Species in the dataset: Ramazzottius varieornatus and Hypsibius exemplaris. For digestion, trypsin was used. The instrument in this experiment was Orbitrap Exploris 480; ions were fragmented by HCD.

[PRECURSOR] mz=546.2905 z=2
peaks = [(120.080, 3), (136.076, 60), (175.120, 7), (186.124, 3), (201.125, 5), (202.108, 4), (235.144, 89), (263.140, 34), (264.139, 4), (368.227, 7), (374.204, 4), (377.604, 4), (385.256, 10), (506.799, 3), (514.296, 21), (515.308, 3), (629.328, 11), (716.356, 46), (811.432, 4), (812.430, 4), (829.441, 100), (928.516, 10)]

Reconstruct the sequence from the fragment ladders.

A precursor at m/z 546.2905 with charge 2+ means a neutral mass of 1090.566 Da.

For the y series, read from the C-terminus and start from water plus a proton (19.018):
y1 175.120: +156.102 = R
y3 385.256: +210.136 = a gap that fits L/I + P (order open)
y4 514.296: +129.040 = E
y5 629.328: +115.032 = D
y6 716.356: +87.028 = S
y7 829.441: +113.085 = L/I
y8 928.516: +99.075 = V
Last y -> MH+ (whole peptide): 163.06 = Y

These singly charged ions give only part of the sequence: YVLSDE[gap 210.136]R. Each L may be isoleucine.

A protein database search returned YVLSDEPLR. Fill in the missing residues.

210.136 = PL (calculated 210.137)
The whole peptide comes to 1090.566 Da, against 1090.566 measured.

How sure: near certain
Peaks accounted for: Imm-Y at 136.076; y1 at 175.120; int LS at 201.125; a2 at 235.144; b2 at 263.140; y3-NH3 at 368.227; y3 at 385.256; y4 at 514.296; y5 at 629.328; y6 at 716.356; y7-H2O at 811.432; y7-NH3 at 812.430; y7 at 829.441; y8 at 928.516